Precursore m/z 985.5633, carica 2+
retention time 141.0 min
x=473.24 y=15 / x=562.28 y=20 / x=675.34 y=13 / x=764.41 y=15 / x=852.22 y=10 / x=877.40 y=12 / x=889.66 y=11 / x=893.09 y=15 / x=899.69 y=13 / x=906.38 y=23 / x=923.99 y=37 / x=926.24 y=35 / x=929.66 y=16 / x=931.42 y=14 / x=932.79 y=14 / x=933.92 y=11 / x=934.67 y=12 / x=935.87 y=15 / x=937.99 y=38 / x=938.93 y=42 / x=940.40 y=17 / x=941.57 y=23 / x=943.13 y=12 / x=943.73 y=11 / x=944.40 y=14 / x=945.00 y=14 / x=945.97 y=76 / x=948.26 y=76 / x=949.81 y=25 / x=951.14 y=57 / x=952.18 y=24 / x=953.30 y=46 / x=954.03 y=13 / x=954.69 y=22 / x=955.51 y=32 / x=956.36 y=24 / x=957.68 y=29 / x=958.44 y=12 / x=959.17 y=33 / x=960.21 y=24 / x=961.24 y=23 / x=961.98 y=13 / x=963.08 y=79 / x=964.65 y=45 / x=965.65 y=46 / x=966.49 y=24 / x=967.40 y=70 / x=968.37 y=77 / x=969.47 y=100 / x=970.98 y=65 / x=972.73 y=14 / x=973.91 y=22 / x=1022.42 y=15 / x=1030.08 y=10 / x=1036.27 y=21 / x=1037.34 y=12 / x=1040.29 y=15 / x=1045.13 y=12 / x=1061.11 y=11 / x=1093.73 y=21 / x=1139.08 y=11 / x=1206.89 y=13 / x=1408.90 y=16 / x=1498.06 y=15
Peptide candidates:
  (+229.16)-QDYQLGFTLIWK(+229.16) (good)
Modifications: a TMT 6/10/11-plex tag on the N-terminus and a TMT 6/10/11-plex tag on K12; Calculated mass: 1969.1079 Da; Intensity explained: 9%; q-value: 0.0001; Source protein: Aminoacyl tRNA synthase complex-interacting multifunctional protein 2 (AIMP2, Q13155); Position in protein: 179-190; Observed mass: 1969.112 Da
Explained peaks: {"y7": 1093.73, "y2": 562.28, "b10": 1408.90, "b2": 473.24, "b4": 764.41, "y10": 1498.06, "y3": 675.34, "y8": 1206.89, "b6": 934.67, "b5": 877.40, "y5": 889.66}

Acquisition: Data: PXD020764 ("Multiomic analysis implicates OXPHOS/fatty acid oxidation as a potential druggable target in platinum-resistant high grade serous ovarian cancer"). organism=Homo sapiens. The peptides come from proteins digested with trypsin. Tandem mass spectra were obtained on Orbitrap Fusion by means of CID fragmentation. Fragment m/z values are accurate only to about 0.5.